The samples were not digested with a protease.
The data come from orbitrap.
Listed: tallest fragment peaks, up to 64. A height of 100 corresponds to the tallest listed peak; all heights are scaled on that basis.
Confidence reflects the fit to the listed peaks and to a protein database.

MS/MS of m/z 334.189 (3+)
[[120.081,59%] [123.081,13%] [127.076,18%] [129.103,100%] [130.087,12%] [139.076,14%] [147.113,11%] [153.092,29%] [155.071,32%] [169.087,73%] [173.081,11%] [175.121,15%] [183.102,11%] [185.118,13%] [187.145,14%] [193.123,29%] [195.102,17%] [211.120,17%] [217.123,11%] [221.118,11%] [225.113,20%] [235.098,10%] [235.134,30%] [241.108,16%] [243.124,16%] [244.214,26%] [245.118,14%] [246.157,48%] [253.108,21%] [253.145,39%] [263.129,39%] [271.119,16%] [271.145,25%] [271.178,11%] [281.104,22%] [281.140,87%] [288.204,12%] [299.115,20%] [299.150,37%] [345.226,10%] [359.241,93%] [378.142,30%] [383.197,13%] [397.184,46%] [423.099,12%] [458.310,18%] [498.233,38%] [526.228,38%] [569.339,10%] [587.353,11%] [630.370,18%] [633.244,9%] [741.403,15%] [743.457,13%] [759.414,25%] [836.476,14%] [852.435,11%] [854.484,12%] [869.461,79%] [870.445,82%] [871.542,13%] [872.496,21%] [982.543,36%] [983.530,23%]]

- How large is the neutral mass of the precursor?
  999.545 Da [(m/z − 1.00728) × 3].

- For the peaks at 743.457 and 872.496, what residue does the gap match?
  The peaks are 129.039 apart, matching glutamate (E) with residue mass 129.043.

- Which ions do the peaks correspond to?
  271.178 y(2)-NH3, 288.204 y(2), 359.241 y(3), 397.184 b(3)-NH3, 458.310 y(4), 526.228 b(4)-NH3, 569.339 y(5)-H2O, 587.353 y(5), 743.457 y(6), 852.435 b(7)-NH3, 854.484 y(7)-H2O, 869.461 b(7), 872.496 y(7)

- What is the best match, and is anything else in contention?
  {"QEREVARL": 0.98}

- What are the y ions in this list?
  y2, y3, y4, y5, y6 and y7.